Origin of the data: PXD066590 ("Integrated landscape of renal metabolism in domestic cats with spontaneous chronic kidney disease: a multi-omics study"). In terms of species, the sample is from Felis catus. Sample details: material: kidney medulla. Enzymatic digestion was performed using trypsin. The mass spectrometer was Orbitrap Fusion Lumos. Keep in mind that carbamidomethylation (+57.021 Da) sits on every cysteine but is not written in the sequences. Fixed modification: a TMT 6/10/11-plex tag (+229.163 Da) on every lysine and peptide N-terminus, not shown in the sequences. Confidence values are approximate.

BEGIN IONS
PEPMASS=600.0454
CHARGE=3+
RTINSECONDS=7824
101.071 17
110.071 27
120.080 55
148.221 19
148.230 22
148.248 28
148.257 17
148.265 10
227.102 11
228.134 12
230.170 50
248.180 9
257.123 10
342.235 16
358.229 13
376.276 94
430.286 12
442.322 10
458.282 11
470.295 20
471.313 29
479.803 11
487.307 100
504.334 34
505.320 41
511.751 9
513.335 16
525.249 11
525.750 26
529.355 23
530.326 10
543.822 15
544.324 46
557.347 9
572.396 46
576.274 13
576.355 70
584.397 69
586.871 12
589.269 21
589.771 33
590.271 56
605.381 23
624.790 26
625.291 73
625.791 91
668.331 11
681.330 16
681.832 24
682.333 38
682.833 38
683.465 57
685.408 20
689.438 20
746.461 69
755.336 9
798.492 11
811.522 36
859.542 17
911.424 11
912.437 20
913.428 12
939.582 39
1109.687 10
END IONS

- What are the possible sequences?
  QLLVQQLGLAEK (99%)

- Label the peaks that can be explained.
  101.07 (immonium Q) | 230.17 (intact tag) | 358.23 (b1) | 376.28 (y1) | 471.31 (b2) | 487.31 (y2-H2O) | 505.32 (y2) | 576.36 (y3) | 584.40 (b3) | 683.47 (b4) | 689.44 (y4) | 746.46 (y5) | 811.52 (b5) | 859.54 (y6) | 939.58 (b6) | 1109.69 (b8)